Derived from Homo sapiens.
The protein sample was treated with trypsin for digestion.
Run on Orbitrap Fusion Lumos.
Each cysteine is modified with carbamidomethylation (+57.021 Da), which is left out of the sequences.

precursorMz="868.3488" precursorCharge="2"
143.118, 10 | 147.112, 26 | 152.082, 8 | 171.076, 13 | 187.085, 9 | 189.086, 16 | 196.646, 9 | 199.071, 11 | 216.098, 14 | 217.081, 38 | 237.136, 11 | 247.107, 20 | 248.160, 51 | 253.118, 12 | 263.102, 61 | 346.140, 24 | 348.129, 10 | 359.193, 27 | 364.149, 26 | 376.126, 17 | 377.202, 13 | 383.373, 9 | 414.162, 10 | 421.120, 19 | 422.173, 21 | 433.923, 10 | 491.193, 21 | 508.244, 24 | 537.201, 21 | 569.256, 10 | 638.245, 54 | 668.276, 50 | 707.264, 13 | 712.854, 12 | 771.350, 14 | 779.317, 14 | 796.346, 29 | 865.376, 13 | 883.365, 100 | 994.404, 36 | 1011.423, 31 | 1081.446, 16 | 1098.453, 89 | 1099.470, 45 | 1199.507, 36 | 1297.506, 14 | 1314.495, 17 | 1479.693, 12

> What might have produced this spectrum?
(-17.03)-QYFDTSQSQCMETK
Estimated probability: 0.99
Also possible: n/a

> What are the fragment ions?
147.11 = y(1), 171.08 = int TS-H2O, 189.09 = int TS, 199.07 = int DT-H2O, 216.10 = int SQ, 217.08 = int DT, 247.11 = a(2), 248.16 = y(2), 263.10 = int FD, 346.14 = int FDT-H2O, 359.19 = y(3)-H2O, 364.15 = int FDT, 376.13 = int SQC, 377.20 = y(3), 421.12 = int CME, 422.17 = b(3), 508.24 = y(4), 537.20 = b(4), 638.25 = b(5), 668.28 = y(5), 707.26 = b(6)-H2O, 779.32 = y(6)-NH3, 796.35 = y(6), 883.37 = y(7), 994.40 = y(8)-NH3, 1011.42 = y(8), 1081.45 = y(9)-NH3, 1098.45 = y(9), 1199.51 = y(10), 1297.51 = y(11)-NH3

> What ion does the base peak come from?
Peak at m/z 883.365, assigned y(7): the last 7 residues (SQCMETK), charge 1+.

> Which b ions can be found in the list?
b3, b4 and b5.

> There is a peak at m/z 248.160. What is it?
The ion y(2) gives the peak at m/z 248.160; it corresponds to the last 2 residues (TK), charge 1+.

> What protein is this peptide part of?
Zinc transporter ZIP12 (SLC39A12, Q504Y0), residues 173 to 186.